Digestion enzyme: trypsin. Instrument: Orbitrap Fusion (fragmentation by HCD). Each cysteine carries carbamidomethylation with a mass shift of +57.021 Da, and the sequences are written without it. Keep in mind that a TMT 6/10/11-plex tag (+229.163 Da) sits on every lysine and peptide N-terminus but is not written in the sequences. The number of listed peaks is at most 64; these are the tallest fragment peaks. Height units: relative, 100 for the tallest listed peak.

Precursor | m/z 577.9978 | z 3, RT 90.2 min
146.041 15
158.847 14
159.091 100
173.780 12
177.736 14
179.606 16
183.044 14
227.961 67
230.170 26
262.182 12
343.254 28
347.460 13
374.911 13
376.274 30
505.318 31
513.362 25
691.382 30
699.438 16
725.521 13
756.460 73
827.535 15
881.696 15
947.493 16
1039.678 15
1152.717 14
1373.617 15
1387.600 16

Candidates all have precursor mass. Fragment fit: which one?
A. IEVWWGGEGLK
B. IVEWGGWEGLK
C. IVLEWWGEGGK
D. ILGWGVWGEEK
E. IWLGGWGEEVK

Answer: D

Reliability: near certain, 99%
Fragment ions: immonium W at 159.091; b5 at 756.460; y2 at 505.318; y1 at 376.274; y4 at 691.382; b1 at 343.254; cleaved tag at 230.170; b3 at 513.362; b4 at 699.438